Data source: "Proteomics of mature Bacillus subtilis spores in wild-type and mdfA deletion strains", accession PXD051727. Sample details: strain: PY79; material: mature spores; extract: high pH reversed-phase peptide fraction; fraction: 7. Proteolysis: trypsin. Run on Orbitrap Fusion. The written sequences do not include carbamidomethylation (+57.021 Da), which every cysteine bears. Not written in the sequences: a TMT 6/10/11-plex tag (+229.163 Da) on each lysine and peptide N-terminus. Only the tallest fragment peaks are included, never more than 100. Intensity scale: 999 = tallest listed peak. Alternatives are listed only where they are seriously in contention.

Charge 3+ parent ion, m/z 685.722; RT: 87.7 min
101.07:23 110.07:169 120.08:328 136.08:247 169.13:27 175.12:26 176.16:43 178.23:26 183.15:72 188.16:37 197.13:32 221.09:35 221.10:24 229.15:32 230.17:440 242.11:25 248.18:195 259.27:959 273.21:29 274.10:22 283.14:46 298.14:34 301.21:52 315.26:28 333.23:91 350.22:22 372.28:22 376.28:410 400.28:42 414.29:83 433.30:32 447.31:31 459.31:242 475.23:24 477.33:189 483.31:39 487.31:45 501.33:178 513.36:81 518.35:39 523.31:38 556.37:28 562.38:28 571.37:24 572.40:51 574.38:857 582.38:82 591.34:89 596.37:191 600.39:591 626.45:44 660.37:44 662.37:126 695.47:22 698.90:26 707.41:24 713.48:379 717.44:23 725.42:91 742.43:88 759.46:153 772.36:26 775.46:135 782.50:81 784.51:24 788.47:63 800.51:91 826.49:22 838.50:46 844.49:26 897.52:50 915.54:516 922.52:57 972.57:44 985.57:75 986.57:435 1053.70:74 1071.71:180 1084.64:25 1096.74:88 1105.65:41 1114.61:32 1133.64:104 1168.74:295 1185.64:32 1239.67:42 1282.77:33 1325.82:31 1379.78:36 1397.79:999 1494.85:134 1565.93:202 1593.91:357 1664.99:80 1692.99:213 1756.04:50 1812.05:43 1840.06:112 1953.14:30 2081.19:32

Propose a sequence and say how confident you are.
ALSVLSDAFYGQPTK
Match probability: 0.99

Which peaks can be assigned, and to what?
- 376.28: y1
- 477.33: y2
- 574.38: y3
- 759.46: y5
- 922.52: y6
- 301.21: b1
- 414.29: b2
- 501.33: b3
- 600.39: b4
- 713.48: b5
- 800.51: b6
- 915.54: b7
- 986.57: b8
- 1133.64: b9
- 459.31: y2-H2O
- 556.37: y3-H2O
- 742.43: y5-NH3
- 483.31: b3-H2O
- 582.38: b4-H2O
- 695.47: b5-H2O
- 782.50: b6-H2O
- 897.52: b7-H2O
- 273.21: a1
- 572.40: a4
- 1105.65: a9
- 221.09: internal YG
- 274.10: internal SDA
- 101.07: imm. Q
- 120.08: imm. F
- 136.08: imm. Y
- 230.17: cleaved tag

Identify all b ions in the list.
b1, b2, b3, b4, b5, b6, b7, b8 and b9.

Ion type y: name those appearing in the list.
y1, y2, y3, y5 and y6.

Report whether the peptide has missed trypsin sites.
None.

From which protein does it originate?
UDP-N-acetylmuramoyl-L-alanyl-D-glutamate--2,6-diaminopimelate ligase (murE, Q03523), residues 86 to 100.